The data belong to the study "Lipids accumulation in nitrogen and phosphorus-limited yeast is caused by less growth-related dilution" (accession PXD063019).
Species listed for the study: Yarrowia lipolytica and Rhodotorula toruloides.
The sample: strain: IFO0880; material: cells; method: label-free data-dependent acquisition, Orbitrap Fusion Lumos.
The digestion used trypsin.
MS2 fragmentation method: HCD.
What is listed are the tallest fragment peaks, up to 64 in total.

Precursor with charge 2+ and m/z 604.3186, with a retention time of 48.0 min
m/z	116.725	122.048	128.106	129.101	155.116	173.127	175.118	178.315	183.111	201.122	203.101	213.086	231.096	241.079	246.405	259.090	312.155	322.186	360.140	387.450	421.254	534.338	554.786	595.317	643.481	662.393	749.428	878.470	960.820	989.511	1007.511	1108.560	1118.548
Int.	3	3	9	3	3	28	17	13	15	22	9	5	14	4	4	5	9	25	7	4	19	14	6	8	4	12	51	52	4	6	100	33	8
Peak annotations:
175.118	y1
322.186	y2
421.254	y3
534.338	y4
662.393	y5
749.428	y6
878.470	y7
1007.511	y8
1108.560	y9
554.786	y9^2
201.122	b2
183.111	b2-H2O
312.155	b3-H2O
173.127	a2
595.317	p-H2O^2
203.101	int(TE-CO)
213.086	int(TE-H2O)
231.096	int(TE)
241.079	int(EE-H2O)
259.090	int(EE)
360.140	int(TEE)
Top candidate: VTEESQLVFR
P(correct): 99%
Modified residues: none; Chemical formula: C53H86N14O18; Error: -1.5 ppm; Explained intensity: 88%; Bond coverage: 9 of 9; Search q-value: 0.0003; Measured neutral mass: 1206.623 Da; Order not fixed by the main ion series: none